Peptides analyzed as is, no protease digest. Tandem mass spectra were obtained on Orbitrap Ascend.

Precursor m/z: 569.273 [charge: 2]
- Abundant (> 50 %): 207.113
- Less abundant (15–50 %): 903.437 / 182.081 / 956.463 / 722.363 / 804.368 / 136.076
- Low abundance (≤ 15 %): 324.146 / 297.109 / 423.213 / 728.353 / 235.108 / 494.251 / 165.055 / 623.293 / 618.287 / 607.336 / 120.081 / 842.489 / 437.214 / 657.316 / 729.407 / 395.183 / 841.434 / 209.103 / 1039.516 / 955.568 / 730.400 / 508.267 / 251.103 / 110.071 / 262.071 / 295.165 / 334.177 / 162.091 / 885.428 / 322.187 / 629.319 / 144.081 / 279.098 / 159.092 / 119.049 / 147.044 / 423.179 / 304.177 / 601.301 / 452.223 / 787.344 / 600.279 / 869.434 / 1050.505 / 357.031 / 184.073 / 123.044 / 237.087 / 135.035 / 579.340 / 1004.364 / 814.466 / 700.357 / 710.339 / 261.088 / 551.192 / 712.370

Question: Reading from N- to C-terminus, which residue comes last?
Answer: The residue is tyrosine (Y).

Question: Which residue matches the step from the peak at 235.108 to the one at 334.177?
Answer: The gap amounts to 99.069; the matching residue is valine (V) at residue mass 99.068.

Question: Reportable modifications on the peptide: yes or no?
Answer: The answer is no.

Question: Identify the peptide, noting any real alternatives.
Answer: SFVWHALDY (confident)

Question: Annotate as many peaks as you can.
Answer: 110.071 imm. H, 120.081 imm. F, 136.076 imm. Y, 159.092 imm. W, 182.081 y1, 207.113 a2, 209.103 internal HA, 235.108 b2, 279.098 y2-H2O, 297.109 y2, 322.187 internal HAL, 324.146 internal WH, 334.177 b3, 395.183 internal WHA, 423.213 internal VWH, 437.214 internal HALD, 452.223 y7(2+), 494.251 internal VWHA, 508.267 internal WHAL, 600.279 y5-H2O, 618.287 y5, 629.319 a5, 657.316 b5, 700.357 a6, 710.339 b6-H2O, 728.353 b6, 804.368 y6, 841.434 b7, 885.428 y7-H2O, 903.437 y7, 956.463 b8, 1050.505 y8

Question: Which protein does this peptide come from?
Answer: E3 SUMO-protein ligase RanBP2 (RANBP2, P49792), residues 1263 to 1271.

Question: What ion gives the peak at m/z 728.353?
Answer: The peak at m/z 728.353 is the ion b6, which here means the first 6 residues (SFVWHA), charge 1+.